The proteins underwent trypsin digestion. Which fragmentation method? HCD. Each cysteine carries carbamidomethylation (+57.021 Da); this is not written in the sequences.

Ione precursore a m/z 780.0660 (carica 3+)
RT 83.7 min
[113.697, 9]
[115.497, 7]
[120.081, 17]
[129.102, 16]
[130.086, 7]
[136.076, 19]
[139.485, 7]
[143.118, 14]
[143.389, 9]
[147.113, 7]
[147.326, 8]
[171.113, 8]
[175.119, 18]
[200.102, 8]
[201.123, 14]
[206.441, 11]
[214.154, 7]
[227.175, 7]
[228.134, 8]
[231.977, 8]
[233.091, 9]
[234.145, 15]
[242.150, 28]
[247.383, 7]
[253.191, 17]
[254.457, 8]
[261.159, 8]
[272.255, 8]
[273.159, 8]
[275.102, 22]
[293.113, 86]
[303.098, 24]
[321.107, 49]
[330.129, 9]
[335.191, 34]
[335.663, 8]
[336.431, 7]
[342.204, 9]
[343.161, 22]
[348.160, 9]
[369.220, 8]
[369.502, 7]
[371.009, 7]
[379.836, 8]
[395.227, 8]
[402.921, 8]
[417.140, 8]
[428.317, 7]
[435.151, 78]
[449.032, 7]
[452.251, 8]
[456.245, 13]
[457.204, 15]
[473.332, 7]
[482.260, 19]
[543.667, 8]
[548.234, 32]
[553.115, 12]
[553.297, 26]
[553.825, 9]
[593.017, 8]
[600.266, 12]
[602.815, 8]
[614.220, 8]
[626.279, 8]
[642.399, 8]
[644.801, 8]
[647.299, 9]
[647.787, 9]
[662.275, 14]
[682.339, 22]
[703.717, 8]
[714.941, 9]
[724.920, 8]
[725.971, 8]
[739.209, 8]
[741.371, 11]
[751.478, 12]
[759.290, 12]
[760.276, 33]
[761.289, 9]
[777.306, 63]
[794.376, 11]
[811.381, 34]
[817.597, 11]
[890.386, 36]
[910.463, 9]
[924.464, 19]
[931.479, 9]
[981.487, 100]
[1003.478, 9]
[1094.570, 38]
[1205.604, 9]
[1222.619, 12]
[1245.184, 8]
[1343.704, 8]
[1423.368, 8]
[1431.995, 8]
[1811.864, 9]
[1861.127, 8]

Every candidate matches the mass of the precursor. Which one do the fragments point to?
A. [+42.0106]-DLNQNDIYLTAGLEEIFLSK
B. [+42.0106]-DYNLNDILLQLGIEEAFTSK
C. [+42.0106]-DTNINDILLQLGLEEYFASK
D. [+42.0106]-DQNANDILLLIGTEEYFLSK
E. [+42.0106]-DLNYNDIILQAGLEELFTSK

Best fit: B

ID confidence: 99%
Assigned peaks: 120.081 immonium F; 129.102 y1-H2O; 130.086 y1-NH3; 136.076 immonium Y; 143.118 int LG-CO; 147.113 y1; 171.113 int LG; 214.154 int LQ-CO; 227.175 int IL; 228.134 int NL; 234.145 y2; 242.150 int LQ; 293.113 a2; 303.098 b2-H2O; 321.107 b2; 330.129 int EEA; 335.191 y3; 342.204 int DIL; 343.161 int LND; 417.140 b3-H2O; 435.151 b3; 456.245 int LNDI; 457.204 int NLND; 482.260 y4; 548.234 b4; 553.297 y5; 602.815 y11-H2O(2+); 662.275 b5; 682.339 y6; 759.290 b6-H2O; 760.276 b6-NH3; 777.306 b6; 811.381 y7; 890.386 b7; 924.464 y8; 981.487 y9; 1003.478 b8; 1094.570 y10; 1205.604 y11-NH3; 1222.619 y11